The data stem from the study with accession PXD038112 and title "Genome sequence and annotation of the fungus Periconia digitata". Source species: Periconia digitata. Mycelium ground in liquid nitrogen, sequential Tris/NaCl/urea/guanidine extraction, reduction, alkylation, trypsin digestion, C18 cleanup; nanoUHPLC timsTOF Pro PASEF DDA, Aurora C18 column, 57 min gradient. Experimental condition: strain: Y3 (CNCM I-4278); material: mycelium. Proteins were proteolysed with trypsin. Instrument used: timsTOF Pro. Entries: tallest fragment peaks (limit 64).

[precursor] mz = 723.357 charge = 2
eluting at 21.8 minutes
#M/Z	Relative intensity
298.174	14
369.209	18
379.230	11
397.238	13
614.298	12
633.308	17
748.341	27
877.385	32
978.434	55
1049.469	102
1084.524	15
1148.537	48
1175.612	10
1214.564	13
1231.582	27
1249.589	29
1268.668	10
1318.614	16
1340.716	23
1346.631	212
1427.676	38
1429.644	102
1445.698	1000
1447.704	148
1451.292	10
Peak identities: b3 at 298.174 | internal PTVA at 369.209 | b4-H2O at 379.230 | b4 at 397.238 | y5 at 633.308 | y6 at 748.341 | y7 at 877.385 | y8 at 978.434 | y9 at 1049.469 | y10 at 1148.537 | y11-H2O at 1231.582 | y11 at 1249.589 | y12 at 1346.631 | precursor at 1445.698
Peptide: VPTVATEDLETDR, 0.99
Molecular formula: C60H100N16O25 | Intensity explained: 80% | Bonds covered: 8 of 12 | Protein: Pro-apoptotic serine protease NMA111 (PDIGIT_LOCUS8380, A0A9W4XNU8) | Location: 933-945 | Taxon: Periconia digitata